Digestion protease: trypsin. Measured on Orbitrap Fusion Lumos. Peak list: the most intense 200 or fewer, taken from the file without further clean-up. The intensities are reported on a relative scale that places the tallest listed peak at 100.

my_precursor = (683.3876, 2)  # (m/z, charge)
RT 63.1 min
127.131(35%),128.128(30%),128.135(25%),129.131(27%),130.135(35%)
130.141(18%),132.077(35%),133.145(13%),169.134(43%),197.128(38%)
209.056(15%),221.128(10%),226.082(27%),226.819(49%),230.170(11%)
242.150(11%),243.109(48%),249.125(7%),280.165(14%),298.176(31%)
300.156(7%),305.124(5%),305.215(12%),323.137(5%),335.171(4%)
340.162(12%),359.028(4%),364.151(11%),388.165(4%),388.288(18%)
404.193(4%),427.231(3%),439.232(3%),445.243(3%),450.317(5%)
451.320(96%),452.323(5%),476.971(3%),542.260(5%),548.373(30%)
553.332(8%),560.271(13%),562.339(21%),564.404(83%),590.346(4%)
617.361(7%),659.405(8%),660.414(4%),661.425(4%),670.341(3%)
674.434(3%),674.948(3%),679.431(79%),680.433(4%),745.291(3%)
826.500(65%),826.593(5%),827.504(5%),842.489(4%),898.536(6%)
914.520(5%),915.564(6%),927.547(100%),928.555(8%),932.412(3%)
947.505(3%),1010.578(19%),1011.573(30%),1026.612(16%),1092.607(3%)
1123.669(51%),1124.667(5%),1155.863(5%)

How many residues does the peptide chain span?
Residues: 9.

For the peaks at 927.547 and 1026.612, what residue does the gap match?
Gap 99.065: valine (V), residue mass 99.068.

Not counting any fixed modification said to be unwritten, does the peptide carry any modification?
Yes, this peptide carries a TMTpro tag on K9.

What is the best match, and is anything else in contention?
NQPVTFDLK(+304.21) - secure

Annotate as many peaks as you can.
- reporter, 127.131
- reporter, 128.128
- reporter, 128.135
- reporter, 129.131
- reporter, 130.135
- reporter, 130.141
- reporter, 133.145
- int PV-CO, 169.134
- int PV, 197.128
- int TF-CO, 221.128
- b2-NH3, 226.082
- b2, 243.109
- int TF, 249.125
- int PVT-H2O, 280.165
- int PVT, 298.176
- tag ion, 305.215
- b3-NH3, 323.137
- b3, 340.162
- int TFD, 364.151
- b4, 439.232
- int PVTF, 445.243
- y1, 451.320
- y1 isotope, 452.323
- y7-H2O^2, 553.332
- int PVTFD, 560.271
- y7^2, 562.339
- y2, 564.404
- y8-H2O^2, 617.361
- y3-H2O, 661.425
- y3, 679.431
- y3 isotope, 680.433
- y4, 826.500
- y4 isotope, 827.504
- y5, 927.547
- y5 isotope, 928.555
- y6, 1026.612
- y7, 1123.669
- y7 isotope, 1124.667